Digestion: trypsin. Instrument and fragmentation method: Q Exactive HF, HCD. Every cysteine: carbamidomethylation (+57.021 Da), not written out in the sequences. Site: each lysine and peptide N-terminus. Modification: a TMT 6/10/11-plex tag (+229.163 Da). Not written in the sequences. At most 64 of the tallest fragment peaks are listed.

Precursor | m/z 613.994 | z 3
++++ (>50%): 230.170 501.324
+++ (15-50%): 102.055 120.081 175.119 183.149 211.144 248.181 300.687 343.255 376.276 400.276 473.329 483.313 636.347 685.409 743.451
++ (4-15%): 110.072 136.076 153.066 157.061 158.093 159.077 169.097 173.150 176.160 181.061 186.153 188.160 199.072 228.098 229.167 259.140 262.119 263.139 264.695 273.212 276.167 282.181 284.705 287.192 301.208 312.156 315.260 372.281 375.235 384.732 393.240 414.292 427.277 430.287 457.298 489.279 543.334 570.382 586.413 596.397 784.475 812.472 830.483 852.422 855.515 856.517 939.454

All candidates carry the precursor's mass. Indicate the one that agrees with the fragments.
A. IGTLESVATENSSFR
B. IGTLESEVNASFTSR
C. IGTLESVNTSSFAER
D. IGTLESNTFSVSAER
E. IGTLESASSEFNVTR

Select E (IGTLESASSEFNVTR). How many b and y ions does each candidate match? 6 for A, 6 for B, 6 for C, 6 for D and 12 for E.

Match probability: 0.99
Labelled peaks: y1 +R at 175.119; y2 +T at 276.167; y3 +V at 375.235; y4 +N at 489.279; y5 +F at 636.347; y7 +SE at 852.422; y8 +S at 939.454; b1 +I at 343.255; b2 +G at 400.276; b3 +T at 501.324; b5 +LE at 743.451; b6 +S at 830.483; y1-NH3 at 158.093; y2-NH3 at 259.140; b3-H2O at 483.313; b4-H2O at 596.397; b6-H2O at 812.472; a1 at 315.260; a2 at 372.281; a3 at 473.329; int. GT at 159.077; int. FN at 262.119; imm E at 102.055; imm F at 120.081; cleaved tag at 230.170